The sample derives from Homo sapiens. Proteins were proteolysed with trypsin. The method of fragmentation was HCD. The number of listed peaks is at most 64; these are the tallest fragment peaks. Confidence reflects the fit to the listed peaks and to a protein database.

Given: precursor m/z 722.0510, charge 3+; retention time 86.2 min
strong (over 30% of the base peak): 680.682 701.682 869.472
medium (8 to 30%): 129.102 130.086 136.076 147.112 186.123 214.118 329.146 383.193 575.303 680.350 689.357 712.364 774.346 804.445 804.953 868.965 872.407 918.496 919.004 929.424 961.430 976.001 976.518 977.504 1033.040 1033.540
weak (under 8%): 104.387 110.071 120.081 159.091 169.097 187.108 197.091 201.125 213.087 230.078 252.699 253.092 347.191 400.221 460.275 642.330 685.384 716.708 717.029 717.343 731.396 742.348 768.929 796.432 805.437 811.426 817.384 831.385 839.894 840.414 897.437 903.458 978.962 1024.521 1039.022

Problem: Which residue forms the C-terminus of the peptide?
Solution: Lysine [K].

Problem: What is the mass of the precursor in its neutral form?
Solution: Neutral mass = 3 × (m/z − 1.00728) = 2163.131 Da.

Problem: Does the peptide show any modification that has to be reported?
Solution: No, there is none to report.

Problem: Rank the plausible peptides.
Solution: VNDVEAIRSQGLAVHDIAEK (99%)

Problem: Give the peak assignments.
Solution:
m/z 110.071: immonium H
m/z 129.102: y1-H2O
m/z 130.086: y1-NH3
m/z 147.112: y1
m/z 186.123: a2
m/z 197.091: b2-NH3
m/z 214.118: b2
m/z 329.146: b3
m/z 347.191: y3
m/z 460.275: y4
m/z 575.303: y5
m/z 712.364: y6
m/z 768.929: y14^2
m/z 804.445: y15^2
m/z 804.953: y15^2 13C
m/z 811.426: y7
m/z 868.965: y16^2
m/z 869.472: y16^2 13C
m/z 918.496: y17^2
m/z 919.004: y17^2 13C
m/z 976.001: y18^2
m/z 1024.521: y19-NH3^2
m/z 1033.040: y19^2
m/z 1033.540: y19^2 13C

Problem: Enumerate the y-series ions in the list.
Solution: y1, y3, y4, y5, y6, y7, y14, y15, y16, y17, y18 and y19.

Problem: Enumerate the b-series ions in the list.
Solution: b2 and b3.